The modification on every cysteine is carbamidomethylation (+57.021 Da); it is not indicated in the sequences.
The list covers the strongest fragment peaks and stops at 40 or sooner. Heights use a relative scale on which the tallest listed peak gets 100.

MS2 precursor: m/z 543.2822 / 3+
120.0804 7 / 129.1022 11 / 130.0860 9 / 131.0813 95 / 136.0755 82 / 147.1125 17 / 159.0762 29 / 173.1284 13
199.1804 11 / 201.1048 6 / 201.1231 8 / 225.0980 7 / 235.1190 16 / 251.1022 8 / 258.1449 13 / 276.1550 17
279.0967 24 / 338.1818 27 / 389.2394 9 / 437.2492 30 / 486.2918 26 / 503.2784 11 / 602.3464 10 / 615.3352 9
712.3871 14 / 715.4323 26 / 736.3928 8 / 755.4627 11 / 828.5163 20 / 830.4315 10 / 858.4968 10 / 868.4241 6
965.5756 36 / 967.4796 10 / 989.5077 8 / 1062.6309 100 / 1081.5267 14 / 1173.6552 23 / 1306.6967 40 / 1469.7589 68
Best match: SAYDEPHLLVNIEK
Confidence in the match: firm, 99%
Chemical formula: C73H114N18O24
Precursor mass error: -0.3 ppm
Explained intensity: 74%
Bond coverage: 11 of 13
Neutral mass: 1626.825 Da
Order not shown by the fragments: S1-A2, D4-E5
Ions assigned: 129.1022 [y1-H2O], 130.0860 [y1-NH3], 131.0813 [a2], 136.0755 [imm(Y)], 147.1125 [y1], 159.0762 [b2], 235.1190 [internal PH], 251.1022 [internal YD-CO], 258.1449 [y2-H2O], 276.1550 [y2], 279.0967 [internal YD], 389.2394 [y3], 503.2784 [y4], 602.3464 [y5], 715.4323 [y6], 828.5163 [y7], 965.5756 [y8], 1062.6309 [y9], 1173.6552 [y10-H2O], 1306.6967 [y11], 1469.7589 [y12]

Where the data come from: The peptides come from proteins digested with trypsin. These spectra were measured on Orbitrap Fusion Lumos.